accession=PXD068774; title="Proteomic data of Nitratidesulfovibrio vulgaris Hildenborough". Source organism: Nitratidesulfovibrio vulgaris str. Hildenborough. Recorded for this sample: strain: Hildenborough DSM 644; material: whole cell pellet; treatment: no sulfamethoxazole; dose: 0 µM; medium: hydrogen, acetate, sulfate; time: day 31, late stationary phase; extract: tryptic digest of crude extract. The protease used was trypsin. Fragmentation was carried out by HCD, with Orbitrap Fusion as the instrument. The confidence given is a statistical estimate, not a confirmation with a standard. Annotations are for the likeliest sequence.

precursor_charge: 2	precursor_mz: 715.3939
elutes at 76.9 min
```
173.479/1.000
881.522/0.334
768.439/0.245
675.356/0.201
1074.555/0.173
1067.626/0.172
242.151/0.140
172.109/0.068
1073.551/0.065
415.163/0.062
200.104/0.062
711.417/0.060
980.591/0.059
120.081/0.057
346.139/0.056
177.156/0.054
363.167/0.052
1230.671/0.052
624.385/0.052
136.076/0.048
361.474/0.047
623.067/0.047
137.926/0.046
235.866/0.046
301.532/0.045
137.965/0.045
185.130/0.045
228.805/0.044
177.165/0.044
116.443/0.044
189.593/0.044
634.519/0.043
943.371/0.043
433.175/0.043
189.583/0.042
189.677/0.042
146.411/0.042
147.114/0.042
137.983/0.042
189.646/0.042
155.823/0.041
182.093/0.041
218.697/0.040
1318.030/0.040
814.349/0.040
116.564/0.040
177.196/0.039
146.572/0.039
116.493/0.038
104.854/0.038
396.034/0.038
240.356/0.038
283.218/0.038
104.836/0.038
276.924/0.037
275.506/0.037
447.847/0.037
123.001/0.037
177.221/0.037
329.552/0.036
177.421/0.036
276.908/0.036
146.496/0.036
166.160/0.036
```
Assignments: 147.114 is y1 +K, 624.385 is y5, 711.417 is y6 +S, 768.439 is y7 +G, 881.522 is y8 +L, 980.591 is y9 +V, 1067.626 is y10 +S, 200.104 is b2 +QA, 363.167 is b3 +Y, 182.093 is b2-H2O, 346.139 is b3-NH3, 433.175 is b4-NH3, 172.109 is a2, 136.076 is immonium Y
ID: QAYSVLGSHQLVK 0.99
Modifications: none | Molecular formula: C64H104N18O19 | Theoretical neutral mass: 1428.7725 Da | Matched intensity: 28% | Organism: Nitratidesulfovibrio vulgaris | Measured neutral mass: 1428.773 Da